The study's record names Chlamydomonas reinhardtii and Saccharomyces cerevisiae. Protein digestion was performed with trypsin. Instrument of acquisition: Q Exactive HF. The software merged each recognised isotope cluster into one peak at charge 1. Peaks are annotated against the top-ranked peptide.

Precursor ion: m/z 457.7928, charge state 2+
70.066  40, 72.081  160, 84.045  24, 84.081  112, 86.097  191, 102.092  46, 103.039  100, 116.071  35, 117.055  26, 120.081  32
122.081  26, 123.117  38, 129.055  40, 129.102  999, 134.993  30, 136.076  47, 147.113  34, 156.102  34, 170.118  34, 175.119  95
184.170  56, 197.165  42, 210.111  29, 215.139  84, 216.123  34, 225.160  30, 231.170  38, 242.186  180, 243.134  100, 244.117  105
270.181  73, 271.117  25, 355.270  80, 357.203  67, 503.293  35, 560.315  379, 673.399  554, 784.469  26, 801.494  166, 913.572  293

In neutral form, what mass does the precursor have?
913.571 Da, i.e. (m/z − 1.00728) × 2.

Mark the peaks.
175.12 is y1 +R, 503.29 is y5, 560.32 is y6 +G, 673.40 is y7 +I, 801.49 is y8 +K, 242.19 is b2 +LK, 355.27 is b3 +I, 784.47 is y8-NH3, 225.16 is b2-NH3, 84.08 is imm K-NH3, 86.10 is imm L/I

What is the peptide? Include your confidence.
LKIGGSLAR
Probability correct: 99%

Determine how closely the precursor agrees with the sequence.
Error in ppm: +0.2 (calculated m/z 457.7927).

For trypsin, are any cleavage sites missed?
The enzyme failed to cut after K2, giving a count of 1.